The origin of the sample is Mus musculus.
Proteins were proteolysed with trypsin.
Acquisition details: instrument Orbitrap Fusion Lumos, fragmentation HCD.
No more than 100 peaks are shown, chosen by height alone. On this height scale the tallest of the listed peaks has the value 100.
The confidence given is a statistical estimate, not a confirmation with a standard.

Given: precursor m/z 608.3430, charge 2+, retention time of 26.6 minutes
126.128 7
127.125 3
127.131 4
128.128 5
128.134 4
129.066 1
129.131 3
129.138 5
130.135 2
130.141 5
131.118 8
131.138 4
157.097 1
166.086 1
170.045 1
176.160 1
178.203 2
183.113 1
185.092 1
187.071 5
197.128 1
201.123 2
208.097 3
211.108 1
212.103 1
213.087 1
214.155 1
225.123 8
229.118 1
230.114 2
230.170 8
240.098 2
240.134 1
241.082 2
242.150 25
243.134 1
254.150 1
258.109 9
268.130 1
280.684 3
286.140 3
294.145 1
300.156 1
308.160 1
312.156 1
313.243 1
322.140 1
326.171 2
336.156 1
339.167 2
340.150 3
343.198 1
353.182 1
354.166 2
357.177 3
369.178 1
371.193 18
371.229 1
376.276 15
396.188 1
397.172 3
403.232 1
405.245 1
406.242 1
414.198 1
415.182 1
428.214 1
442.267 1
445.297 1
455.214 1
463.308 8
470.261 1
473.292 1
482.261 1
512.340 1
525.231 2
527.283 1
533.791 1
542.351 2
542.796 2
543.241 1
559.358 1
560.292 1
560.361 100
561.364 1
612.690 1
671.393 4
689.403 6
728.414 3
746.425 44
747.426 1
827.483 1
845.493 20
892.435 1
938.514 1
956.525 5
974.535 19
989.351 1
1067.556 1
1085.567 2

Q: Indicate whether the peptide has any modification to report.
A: Yes; a TMT 6/10/11-plex tag on K9.

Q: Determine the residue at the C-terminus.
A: It is lysine (K).

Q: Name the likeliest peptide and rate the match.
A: {"IQEVGEPSK[TMT6plex]": "99%"}

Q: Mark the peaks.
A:
* 126.13 = reporter ion
* 127.13 = reporter ion
* 127.13 = reporter ion
* 128.13 = reporter ion
* 128.13 = reporter ion
* 129.13 = reporter ion
* 129.14 = reporter ion
* 130.14 = reporter ion
* 130.14 = reporter ion
* 131.14 = reporter ion
* 157.10 = internal VG
* 185.09 = internal PS
* 187.07 = internal GE
* 201.12 = internal EV-CO
* 211.11 = internal EV-H2O
* 214.16 = a2
* 225.12 = b2-NH3
* 229.12 = internal EV
* 230.11 = internal QE-CO
* 230.17 = tag ion
* 240.10 = internal QE-H2O
* 242.15 = b2
* 258.11 = internal QE
* 268.13 = internal EVG-H2O
* 286.14 = internal EVG
* 339.17 = internal QEV-H2O
* 343.20 = a3
* 353.18 = b3-H2O
* 354.17 = b3-NH3
* 357.18 = internal QEV
* 371.19 = b3
* 376.28 = y1
* 414.20 = internal QEVG
* 415.18 = internal EVGE
* 442.27 = a4
* 445.30 = y2-H2O
* 463.31 = y2
* 470.26 = b4
* 527.28 = b5
* 542.35 = y3-H2O
* 542.80 = y8-H2O++
* 560.36 = y3
* 561.36 = y3 isotope
* 671.39 = y4-H2O
* 689.40 = y4
* 728.41 = y5-H2O
* 746.43 = y5
* 747.43 = y5 isotope
* 827.48 = y6-H2O
* 845.49 = y6
* 956.53 = y7-H2O
* 974.54 = y7
* 1085.57 = y8-NH3